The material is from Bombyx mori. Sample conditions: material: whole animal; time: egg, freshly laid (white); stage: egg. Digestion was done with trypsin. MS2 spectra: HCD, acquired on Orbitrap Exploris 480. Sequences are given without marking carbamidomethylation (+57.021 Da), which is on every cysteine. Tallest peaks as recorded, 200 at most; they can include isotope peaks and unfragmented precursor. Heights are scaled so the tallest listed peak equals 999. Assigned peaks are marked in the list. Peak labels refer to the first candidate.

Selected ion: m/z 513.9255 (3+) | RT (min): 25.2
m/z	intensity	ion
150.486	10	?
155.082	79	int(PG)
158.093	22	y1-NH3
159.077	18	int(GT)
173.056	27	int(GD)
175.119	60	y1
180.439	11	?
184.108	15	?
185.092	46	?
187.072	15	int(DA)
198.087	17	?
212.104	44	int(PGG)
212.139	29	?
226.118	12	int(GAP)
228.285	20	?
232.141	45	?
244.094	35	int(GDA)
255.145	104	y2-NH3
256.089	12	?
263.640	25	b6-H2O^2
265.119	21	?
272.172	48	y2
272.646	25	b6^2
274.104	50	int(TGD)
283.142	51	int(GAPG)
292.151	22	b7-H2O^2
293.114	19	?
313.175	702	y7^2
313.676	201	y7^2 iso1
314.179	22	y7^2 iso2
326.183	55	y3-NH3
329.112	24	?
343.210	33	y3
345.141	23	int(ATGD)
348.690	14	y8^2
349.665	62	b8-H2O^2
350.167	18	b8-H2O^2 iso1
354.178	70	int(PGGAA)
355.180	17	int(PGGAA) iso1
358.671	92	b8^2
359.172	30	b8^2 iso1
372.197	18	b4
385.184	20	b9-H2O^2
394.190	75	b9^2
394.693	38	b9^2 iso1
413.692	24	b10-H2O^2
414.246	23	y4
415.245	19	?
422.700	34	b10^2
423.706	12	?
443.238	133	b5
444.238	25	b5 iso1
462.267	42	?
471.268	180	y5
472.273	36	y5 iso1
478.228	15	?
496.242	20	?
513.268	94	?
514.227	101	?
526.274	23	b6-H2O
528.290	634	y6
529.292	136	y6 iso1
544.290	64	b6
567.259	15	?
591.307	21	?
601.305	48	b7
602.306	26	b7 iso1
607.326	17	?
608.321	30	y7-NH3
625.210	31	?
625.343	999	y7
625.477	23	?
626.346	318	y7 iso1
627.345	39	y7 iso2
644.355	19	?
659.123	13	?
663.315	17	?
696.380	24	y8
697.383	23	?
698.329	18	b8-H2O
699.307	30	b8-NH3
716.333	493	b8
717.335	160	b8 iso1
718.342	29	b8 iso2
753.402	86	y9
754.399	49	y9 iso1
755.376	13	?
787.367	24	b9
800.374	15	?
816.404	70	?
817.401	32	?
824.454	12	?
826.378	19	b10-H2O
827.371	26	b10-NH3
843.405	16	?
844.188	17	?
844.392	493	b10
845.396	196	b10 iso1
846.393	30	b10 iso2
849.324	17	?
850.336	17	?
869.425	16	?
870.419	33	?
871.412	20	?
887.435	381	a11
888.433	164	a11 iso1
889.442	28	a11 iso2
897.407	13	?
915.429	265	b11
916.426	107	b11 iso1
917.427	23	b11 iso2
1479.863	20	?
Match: RGGTATGDAGAPGGAAPR
Chance of being right: 0.99
Elemental formula: C61H102N24O23 | Monoisotopic mass: 1538.7550 Da | Mass error: -0.2 ppm | Matched intensity: 88% | Protein match: Proteasome subunit alpha type (A0A8R1WES0) | Residues: 242-259 | Residues the ladder does not order: R1-T4